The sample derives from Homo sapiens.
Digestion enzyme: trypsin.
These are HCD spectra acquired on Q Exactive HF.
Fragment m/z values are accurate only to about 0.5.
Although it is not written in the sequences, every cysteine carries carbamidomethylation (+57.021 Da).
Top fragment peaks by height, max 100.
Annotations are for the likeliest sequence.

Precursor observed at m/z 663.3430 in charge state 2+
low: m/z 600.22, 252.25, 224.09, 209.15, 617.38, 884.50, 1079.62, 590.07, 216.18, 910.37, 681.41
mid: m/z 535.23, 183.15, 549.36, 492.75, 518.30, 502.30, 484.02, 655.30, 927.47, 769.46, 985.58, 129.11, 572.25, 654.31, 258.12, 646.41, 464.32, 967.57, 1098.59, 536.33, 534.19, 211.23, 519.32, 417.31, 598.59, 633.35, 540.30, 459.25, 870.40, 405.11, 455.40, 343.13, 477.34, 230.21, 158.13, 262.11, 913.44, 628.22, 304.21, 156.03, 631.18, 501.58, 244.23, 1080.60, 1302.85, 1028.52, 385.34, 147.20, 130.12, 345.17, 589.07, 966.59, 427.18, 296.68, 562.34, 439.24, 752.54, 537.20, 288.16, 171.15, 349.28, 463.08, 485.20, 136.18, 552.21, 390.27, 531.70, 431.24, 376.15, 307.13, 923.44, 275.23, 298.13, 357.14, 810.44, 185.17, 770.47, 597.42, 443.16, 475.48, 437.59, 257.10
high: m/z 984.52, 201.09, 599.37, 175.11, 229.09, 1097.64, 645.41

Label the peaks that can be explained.
y1+ +R at 175.11, y2+ +E at 304.21, y3+ +L at 417.31, y4+ +T at 518.30, y5+ +H at 655.30, y6+ +N at 769.46, y7+ +T at 870.40, y8+ +G at 927.47, y8++ at 464.32, y9+ +G at 984.52, y9++ at 492.75, y10+ +I at 1097.64, y10++ at 549.36, b2+ +EV at 229.09, y1-NH3+ at 158.13, y10-H2O+ at 1079.62, y10-NH3+ at 1080.60, b2-H2O+ at 211.23, a2+ at 201.09, b9++ or y8-H2O++ at 455.40, y10-H2O++ or b6-NH3+ at 540.30, y6+ M+1 at 770.47, y9+ M+1 at 985.58, y10+ M+1 at 1098.59

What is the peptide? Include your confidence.
* EVIGGTNHTLER, probability 99%

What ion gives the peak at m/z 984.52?
m/z 984.52 represents y9+, namely the last 9 residues (GGTNHTLER), charge 1+.

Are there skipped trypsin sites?
Zero missed sites.

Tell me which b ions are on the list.
b2.